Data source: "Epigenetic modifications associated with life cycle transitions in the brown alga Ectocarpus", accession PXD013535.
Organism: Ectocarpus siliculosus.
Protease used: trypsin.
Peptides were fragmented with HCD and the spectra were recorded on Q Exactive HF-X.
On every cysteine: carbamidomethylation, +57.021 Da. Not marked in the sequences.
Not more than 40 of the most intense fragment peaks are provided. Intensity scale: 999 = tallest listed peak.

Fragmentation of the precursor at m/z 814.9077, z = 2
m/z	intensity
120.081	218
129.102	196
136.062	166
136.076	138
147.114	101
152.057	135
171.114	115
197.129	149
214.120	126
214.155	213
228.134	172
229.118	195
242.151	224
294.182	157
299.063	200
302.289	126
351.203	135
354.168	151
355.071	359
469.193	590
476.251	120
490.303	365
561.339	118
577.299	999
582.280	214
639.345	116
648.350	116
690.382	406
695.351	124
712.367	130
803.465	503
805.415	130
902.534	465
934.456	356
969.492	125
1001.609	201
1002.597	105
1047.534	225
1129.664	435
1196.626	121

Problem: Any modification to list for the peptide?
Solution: Yep: cyclisation to pyroglutamate on the N-terminus.

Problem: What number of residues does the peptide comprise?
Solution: It contains 14 residues.

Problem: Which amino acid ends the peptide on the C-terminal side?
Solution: Lysine, written K.

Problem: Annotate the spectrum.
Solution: 147.114: y(1) +K; 294.182: y(2) +F; 490.303: y(4) +PV; 561.339: y(5) +A; 690.382: y(6) +E; 805.415: y(7) +D; 934.456: y(8) +E; 1047.534: y(9) +L; 354.168: b(3) +(pyro)-QEL; 469.193: b(4) +D; 582.280: b(5) +L; 695.351: b(6) +L; 129.102: y(1)-H2O; 120.081: imm. F

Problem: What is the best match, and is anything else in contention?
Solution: (pyro)-QELDLLEDEAPVFK
Estimated confidence: 99%